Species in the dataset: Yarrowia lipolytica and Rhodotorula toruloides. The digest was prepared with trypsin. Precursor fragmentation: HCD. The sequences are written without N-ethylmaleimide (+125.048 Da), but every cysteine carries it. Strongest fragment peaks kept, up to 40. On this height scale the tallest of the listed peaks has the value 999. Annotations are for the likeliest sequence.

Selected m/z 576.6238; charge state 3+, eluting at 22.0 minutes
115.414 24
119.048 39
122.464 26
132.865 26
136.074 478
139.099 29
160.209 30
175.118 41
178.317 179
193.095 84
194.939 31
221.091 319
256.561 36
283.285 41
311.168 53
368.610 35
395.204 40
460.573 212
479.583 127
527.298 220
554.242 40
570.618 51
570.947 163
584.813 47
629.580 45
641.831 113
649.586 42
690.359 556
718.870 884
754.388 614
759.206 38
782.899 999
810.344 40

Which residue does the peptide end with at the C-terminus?
The residue is arginine (R).

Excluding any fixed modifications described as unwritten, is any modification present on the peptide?
Nope.

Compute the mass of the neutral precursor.
The value is 1726.850 Da, the product of (m/z − 1.00728) and 3.

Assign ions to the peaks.
immonium Y at 136.074, y1 at 175.118, a2 at 193.095, b2 at 221.091, y12^3+ at 479.583, y8^2+ at 527.298, prec-H2O^3+ at 570.618, prec-NH3^3+ at 570.947, y9^2+ at 584.813, y10^2+ at 641.831, y11^2+ at 690.359, y12^2+ at 718.870, y13^2+ at 754.388, y14^2+ at 782.899

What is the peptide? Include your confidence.
1. YGAGPNDQQQQPLRR (99%)